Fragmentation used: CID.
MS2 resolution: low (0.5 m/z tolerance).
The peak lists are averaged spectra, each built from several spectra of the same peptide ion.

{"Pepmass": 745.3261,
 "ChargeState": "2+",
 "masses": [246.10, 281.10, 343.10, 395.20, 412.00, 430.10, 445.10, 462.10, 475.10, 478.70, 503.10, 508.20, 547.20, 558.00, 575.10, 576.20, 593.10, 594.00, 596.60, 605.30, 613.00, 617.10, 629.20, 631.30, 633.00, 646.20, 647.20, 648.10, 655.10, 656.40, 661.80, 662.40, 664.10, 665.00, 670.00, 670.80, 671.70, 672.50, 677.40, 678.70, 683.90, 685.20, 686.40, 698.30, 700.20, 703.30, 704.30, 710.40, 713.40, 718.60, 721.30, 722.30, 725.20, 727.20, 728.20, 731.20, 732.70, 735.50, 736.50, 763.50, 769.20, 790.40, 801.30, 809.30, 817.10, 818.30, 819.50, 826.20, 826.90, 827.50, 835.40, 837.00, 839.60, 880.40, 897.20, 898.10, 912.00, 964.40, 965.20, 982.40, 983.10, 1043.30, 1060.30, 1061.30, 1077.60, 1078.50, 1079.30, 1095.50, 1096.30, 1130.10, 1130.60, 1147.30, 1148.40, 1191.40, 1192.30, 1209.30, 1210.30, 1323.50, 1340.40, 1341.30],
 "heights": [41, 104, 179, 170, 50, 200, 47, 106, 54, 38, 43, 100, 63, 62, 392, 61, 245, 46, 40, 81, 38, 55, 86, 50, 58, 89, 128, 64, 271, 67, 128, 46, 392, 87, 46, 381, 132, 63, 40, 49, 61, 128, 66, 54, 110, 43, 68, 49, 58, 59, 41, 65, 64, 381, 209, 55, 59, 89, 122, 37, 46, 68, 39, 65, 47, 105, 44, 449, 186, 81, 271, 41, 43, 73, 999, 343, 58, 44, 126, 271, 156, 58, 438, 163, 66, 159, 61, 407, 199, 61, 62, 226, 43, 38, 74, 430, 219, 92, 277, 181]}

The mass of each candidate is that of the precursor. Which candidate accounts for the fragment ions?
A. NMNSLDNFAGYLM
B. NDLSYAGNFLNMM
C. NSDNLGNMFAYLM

B - NDLSYAGNFLNMM. Per candidate, the matched b and y ions number 4 for A, 19 for B and 1 for C.

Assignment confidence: 99%
Explained peaks:
mz,ion
281.10,y(2)
343.10,b(3)
412.00,b(4)-H2O
430.10,b(4)
508.20,y(4)
575.10,b(5)-H2O
593.10,b(5)
594.00,b(5) isotope
646.20,b(6)-H2O
647.20,b(6)-NH3
648.10,b(6)-NH3 isotope
655.10,y(5)
664.10,b(6)
665.00,b(6) isotope
721.30,b(7)
736.50,prec-H2O++
769.20,y(6)
817.10,b(8)-H2O
826.20,y(7)
897.20,y(8)
898.10,y(8) isotope
965.20,b(9)-NH3
982.40,b(9)
1043.30,y(9)-NH3
1060.30,y(9)
1061.30,y(9) isotope
1095.50,b(10)
1096.30,b(10) isotope
1147.30,y(10)
1148.40,y(10) isotope
1191.40,b(11)-H2O
1192.30,b(11)-NH3
1209.30,b(11)
1210.30,b(11) isotope
1323.50,b(12)-NH3
1340.40,b(12)
1341.30,b(12) isotope